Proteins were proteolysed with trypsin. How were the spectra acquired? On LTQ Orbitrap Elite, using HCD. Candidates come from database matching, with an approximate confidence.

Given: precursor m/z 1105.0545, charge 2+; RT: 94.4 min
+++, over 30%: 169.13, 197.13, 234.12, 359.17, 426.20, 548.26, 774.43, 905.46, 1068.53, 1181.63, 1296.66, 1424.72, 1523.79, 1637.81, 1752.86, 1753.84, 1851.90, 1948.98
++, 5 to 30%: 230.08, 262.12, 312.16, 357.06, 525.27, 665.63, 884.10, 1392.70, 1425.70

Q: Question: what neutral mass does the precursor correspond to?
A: 2208.094 Da, calculated as (m/z − 1.00728) × 2.

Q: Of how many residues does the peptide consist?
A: The peptide has 18 residues.

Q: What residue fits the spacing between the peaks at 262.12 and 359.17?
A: The distance between the peaks is 97.05, which fits the residue mass of proline (P), 97.05.

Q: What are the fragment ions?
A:
ion	m/z
internal-PV-CO	169.13
internal-PV	197.13
a2	234.12
b2	262.12
b3	359.17
y4	548.26
y6	774.43
y7	905.46
y8	1068.53
y9	1181.63
y10	1296.66
y11	1424.72
y12	1523.79
y13	1637.81

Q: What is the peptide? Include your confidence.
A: NFPVNNVQDLYMLLMQNR
Match confidence: fairly high, 90%
Not ruled out: none